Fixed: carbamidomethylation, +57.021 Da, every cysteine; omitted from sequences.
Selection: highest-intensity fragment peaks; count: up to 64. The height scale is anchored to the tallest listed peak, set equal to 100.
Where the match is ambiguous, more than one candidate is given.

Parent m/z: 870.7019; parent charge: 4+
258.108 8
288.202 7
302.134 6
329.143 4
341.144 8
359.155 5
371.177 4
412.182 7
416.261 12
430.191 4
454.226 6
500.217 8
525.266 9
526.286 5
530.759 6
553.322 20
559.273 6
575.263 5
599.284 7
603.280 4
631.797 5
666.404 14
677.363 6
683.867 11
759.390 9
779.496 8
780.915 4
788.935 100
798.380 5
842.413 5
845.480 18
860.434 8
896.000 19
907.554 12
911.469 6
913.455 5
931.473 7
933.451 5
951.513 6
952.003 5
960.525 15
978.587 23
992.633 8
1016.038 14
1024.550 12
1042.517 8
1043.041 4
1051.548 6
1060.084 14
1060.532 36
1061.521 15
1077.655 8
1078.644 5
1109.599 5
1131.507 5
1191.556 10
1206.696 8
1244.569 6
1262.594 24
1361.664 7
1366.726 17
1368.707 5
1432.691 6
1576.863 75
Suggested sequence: AKETESITAEMAVAQETIPICEVAQLLHQLR 0.99
Error: -0.4 ppm
Backbone bonds with an ion: 23 of 30
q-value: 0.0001
Taxon: Toxoplasma gondii
Identified fragments: internal QE at 258.108, y2 at 288.202, internal TAE at 302.134, internal AQE at 329.143, internal QET-18 at 341.144, internal QET at 359.155, internal PIC at 371.177, y3 at 416.261, internal AQET at 430.191, internal PICE at 500.217, y13(3+) at 526.286, b10(2+) at 530.759, y4 at 553.322, b5 at 559.273, internal PICEV at 599.284, b12(2+) at 631.797, y5 at 666.404, y11(2+) at 683.867, b7 at 759.390, y6 at 779.496, y13(2+) at 788.935, y14(2+) at 845.480, b8 at 860.434, y15(2+) at 896.000, y7 at 907.554, b9-18 at 913.455, b9 at 931.473, y16-18(2+) at 951.513, y16-17(2+) at 952.003, y16(2+) at 960.525, y8 at 978.587, y17-17(2+) at 1016.038, y17(2+) at 1024.550, b10-18 at 1042.517, y18-17(2+) at 1051.548, y9 at 1077.655, y19(2+) at 1109.599, b11 at 1191.556, y10 at 1206.696, b12-18 at 1244.569, b12 at 1262.594, b13 at 1361.664, y11 at 1366.726, b14 at 1432.691, y13 at 1576.863

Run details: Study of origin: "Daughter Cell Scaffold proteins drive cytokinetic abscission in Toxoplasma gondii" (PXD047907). Organism of origin: Toxoplasma gondii GT1. The study characterises Daughter Cell Scaffold proteins (DCS1, DCS2, PP2A-B2/DCS3) needed for cytokinetic abscission in Toxoplasma gondii tachyzoites. HA-tagged auxin-degradable strains and the parental Tir1 strain were used in anti-HA co-immunoprecipitations, with input and bound fractions analysed by mass spectrometry to find interacting partners. Conditions of this sample: material: tachyzoites. Enzyme used for proteolysis: trypsin. Instrument: Q Exactive.